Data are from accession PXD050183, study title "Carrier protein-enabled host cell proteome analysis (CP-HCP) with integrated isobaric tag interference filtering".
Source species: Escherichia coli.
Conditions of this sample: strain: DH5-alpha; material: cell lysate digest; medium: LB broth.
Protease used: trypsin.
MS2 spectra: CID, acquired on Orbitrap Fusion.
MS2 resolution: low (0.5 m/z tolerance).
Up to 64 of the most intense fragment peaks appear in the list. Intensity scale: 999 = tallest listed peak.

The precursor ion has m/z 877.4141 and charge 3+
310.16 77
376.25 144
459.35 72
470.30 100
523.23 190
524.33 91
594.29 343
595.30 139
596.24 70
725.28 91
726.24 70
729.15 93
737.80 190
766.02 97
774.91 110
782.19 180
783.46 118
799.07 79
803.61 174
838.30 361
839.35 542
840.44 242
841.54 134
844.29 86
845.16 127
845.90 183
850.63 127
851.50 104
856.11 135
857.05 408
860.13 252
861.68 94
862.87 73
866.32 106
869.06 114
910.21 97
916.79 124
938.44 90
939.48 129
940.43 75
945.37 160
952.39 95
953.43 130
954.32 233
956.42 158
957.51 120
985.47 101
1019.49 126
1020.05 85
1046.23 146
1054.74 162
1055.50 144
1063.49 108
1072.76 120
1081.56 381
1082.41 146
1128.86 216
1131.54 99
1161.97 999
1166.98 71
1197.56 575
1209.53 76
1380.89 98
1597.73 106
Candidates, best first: {"NGQAVGTNTIGSSEAC(+57.02)MLGGMAM(+15.99)K(+229.16)": 0.90}
Elemental formula: C102[13C]4H181N30[15N]O38S4
Monoisotopic mass: 2629.2171 Da
Explained intensity: 32%
Fragment assignments: y1 376.25; y2 523.23; y3 594.29; y4 725.28; y6 839.35; y7 952.39; y12^2+ 766.02; y14^2+ 838.30; y16^2+ 945.37; b5 470.30; b10 956.42; b20^2+ 953.43; b22^2+ 1054.74; b10-H2O 938.44; b10-NH3 939.48; a11 985.47; y3 M+1 595.30; y6 M+1 840.44; b10-NH3 M+1 940.43; b10 M+1 957.51